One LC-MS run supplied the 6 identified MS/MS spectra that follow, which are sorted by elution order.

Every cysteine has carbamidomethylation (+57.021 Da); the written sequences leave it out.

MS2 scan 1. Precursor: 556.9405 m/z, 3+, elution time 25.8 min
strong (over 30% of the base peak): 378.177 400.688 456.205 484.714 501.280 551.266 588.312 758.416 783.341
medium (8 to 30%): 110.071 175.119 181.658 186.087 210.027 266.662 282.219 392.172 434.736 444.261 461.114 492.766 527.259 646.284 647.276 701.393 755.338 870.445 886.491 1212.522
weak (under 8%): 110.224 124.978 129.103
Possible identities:
  SEDRTGHQGISGPATR 0.99
Interpreted peaks: {"110.071": "immonium H", "175.119": "y1", "186.087": "int QG", "392.172": "b7++", "434.736": "y9-H2O++", "444.261": "y4", "456.205": "b8++", "484.714": "b9++", "501.280": "y5", "551.266": "p-NH3+++", "588.312": "y6", "646.284": "b6", "701.393": "y7", "758.416": "y8", "783.341": "b7", "886.491": "y9"}

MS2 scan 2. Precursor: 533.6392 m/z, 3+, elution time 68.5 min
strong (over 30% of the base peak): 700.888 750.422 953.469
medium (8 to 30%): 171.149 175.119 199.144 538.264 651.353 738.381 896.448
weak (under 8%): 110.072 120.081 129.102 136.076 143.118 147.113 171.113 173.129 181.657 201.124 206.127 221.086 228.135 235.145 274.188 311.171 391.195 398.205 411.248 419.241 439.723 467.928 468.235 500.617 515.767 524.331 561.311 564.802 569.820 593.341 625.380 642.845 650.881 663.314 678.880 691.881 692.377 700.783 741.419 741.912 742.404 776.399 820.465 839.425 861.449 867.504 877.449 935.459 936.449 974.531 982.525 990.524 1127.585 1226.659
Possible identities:
  VVVYRDELTLHVR 0.99
Interpreted peaks: {"110.072": "immonium H", "136.076": "immonium Y", "171.149": "a2", "175.119": "y1", "199.144": "b2", "206.127": "y3++", "274.188": "y2", "411.248": "y3", "419.241": "int VYR", "500.617": "y12+++", "524.331": "y4", "561.311": "y9-NH3++", "569.820": "y9++", "625.380": "y5", "642.845": "y10-NH3++", "651.353": "y10++", "691.881": "y11-H2O++", "692.377": "y11-NH3++", "700.888": "y11++", "741.419": "y12-H2O++", "741.912": "y12-NH3++", "750.422": "y12++", "861.449": "b7", "867.504": "y7", "974.531": "b8", "982.525": "y8"}
Probable co-eluting peptide: LGGTSLFTDR (2+, m/z 533.78): b2 171.113, b3 228.135, y3 391.195, y4 538.264, y6 738.381, y7 839.425, y8 896.448, y9 953.469

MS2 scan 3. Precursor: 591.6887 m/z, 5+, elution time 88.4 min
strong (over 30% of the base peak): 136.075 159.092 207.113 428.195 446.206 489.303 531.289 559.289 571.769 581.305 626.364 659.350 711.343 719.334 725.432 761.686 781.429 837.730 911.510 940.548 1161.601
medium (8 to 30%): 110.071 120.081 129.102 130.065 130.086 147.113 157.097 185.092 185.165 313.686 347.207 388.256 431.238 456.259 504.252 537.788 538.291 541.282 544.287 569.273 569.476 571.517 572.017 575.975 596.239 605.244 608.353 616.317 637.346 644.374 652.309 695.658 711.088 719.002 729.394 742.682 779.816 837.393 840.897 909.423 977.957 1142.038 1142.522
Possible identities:
  IPSFGGIGAAEHHSDSTESYWVHTAGLK 0.99
Interpreted peaks: {"110.071": "immonium H", "120.081": "immonium F", "129.102": "y1-H2O", "130.086": "y1-NH3", "136.075": "immonium Y", "147.113": "y1", "157.097": "int PS-CO", "159.092": "immonium W", "185.092": "int PS", "313.686": "y6++", "388.256": "y4", "446.206": "int PSFGG", "456.259": "y8++", "489.303": "y5", "537.788": "y9++", "538.291": "y9++ isotope", "541.282": "b6-H2O", "559.289": "b6", "581.305": "y10++", "608.353": "y6-H2O", "626.364": "y6", "652.309": "y17+++", "719.002": "y19+++", "719.334": "y19+++ isotope", "725.432": "y7", "729.394": "b8", "742.682": "y20+++", "761.686": "y21+++", "837.393": "y24+++", "837.730": "y24+++ isotope", "840.897": "y15++", "909.423": "y16++", "911.510": "y8", "977.957": "y17++", "1142.038": "y21++", "1161.601": "y10"}

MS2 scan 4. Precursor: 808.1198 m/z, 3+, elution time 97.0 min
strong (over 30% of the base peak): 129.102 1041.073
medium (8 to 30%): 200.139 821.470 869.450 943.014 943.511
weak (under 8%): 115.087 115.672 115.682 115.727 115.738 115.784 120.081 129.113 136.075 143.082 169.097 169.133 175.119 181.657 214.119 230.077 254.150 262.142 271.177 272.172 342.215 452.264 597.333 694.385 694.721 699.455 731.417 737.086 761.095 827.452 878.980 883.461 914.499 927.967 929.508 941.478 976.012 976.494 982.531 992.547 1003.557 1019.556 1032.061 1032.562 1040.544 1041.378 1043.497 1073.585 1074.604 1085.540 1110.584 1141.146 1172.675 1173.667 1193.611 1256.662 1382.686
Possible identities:
  AAAKPVGADTGLTAIRDDLIAGVAR 0.90
Interpreted peaks: {"115.087": "a2", "129.113": "immonium R", "143.082": "b2", "175.119": "y1", "200.139": "int AK", "214.119": "b3", "254.150": "int PVG", "271.177": "int AAK", "342.215": "b4", "699.455": "y7", "737.086": "y22+++", "821.470": "y16++", "878.980": "y17++", "914.499": "y18++", "929.508": "y9", "943.014": "y19++", "943.511": "y19++ isotope", "992.547": "y20++", "1032.061": "y21-H2O++", "1032.562": "y21-NH3++", "1041.073": "y21++"}

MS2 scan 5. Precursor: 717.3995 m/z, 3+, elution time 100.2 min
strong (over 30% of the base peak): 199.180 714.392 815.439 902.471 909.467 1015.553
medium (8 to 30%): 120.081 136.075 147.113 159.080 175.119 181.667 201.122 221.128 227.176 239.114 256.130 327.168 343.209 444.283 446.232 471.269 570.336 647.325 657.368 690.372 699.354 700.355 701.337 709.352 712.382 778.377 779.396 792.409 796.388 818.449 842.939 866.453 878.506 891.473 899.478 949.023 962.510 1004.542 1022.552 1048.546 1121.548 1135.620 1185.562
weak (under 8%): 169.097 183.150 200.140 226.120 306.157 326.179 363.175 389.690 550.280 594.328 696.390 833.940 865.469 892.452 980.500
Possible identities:
  IIPASAGPLDSLISTGSVQPAR 0.99
Interpreted peaks: {"169.097": "int PA", "175.119": "y1", "199.180": "a2", "201.122": "int SL", "226.120": "int QP", "227.176": "b2", "256.130": "int PAS", "326.179": "y3-NH3", "327.168": "int PASA", "343.209": "y3", "471.269": "y4", "570.336": "y5", "657.368": "y6", "714.392": "y7", "815.439": "y8", "902.471": "y9", "962.510": "y20++", "1004.542": "b11-H2O", "1015.553": "y10", "1022.552": "b11"}

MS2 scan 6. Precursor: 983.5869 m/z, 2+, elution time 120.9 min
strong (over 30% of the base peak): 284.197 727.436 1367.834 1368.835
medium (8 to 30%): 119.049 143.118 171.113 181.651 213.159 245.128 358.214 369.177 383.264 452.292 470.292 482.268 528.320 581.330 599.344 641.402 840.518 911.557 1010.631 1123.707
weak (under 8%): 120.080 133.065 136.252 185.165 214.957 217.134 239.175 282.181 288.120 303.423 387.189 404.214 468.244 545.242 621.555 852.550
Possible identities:
  AVIVSEPFLVAIPILEQK 0.99
Interpreted peaks: {"120.080": "immonium F", "143.118": "a2", "171.113": "b2", "185.165": "int VI-CO", "213.159": "int VI", "217.134": "int PF-CO", "245.128": "int PF", "282.181": "int AIP", "284.197": "b3", "358.214": "int PFL", "383.264": "b4", "387.189": "y3-NH3", "404.214": "y3", "452.292": "b5-H2O", "470.292": "b5", "528.320": "int PFLVA", "581.330": "b6-H2O", "599.344": "b6", "641.402": "int PFLVAI", "727.436": "y6", "840.518": "y7", "911.557": "y8", "1010.631": "y9", "1123.707": "y10", "1367.834": "y12", "1368.835": "y12 isotope"}

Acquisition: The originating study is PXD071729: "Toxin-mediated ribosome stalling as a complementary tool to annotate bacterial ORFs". The sample under study is from Mycobacterium tuberculosis H37Rv. Protease used: trypsin. The mass spectrometer used for acquisition was Orbitrap Eclipse.